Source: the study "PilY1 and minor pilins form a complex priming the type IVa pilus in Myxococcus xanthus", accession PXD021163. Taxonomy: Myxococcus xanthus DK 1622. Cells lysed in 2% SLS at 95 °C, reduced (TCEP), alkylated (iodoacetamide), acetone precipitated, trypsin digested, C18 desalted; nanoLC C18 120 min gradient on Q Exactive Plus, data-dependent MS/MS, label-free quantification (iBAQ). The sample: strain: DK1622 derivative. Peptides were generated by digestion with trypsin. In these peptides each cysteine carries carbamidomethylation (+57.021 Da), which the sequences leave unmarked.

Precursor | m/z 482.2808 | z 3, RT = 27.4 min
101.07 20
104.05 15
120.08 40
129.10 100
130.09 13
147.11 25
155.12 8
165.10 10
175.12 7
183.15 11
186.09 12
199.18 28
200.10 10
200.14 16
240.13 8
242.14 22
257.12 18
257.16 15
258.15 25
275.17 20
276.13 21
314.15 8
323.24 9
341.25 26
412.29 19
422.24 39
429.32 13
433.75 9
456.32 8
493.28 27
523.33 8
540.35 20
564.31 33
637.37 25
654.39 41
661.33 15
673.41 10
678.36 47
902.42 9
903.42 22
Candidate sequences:
* KLVAQNLNAAFQK (99%)
Modified residues: none | Molecular formula: C65H109N19O18 | Calculated mass: 1443.8198 Da | Mass error: +0.5 ppm | Explained intensity: 77% | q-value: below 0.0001 | Source protein: Protein transporter, outer bacterial membrane secretin (Secretin) family (MXAN_3106, Q1D7R4) | Location: 163-175 | Species: Myxococcus xanthus | Precursor neutral mass: 1443.821 Da | Order not fixed by the main ion series: K1-V3
Identified fragments: [(129.10, "y1-H2O"), (678.36, "y6"), (654.39, "b6"), (120.08, "immonium F"), (422.24, "y3"), (564.31, "y5"), (493.28, "y4"), (341.25, "b3"), (258.15, "y2-NH3"), (637.37, "b6-NH3"), (147.11, "y1"), (276.13, "internal-FQ"), (101.07, "immonium Q"), (540.35, "b5"), (275.17, "y2"), (412.29, "b4"), (257.12, "internal-NAA"), (257.16, "y2-H2O"), (661.33, "y6-NH3"), (130.09, "y1-NH3"), (186.09, "internal-NA"), (200.10, "internal-AQ"), (323.24, "b3-H2O"), (523.33, "b5-NH3"), (314.15, "internal-AQN")]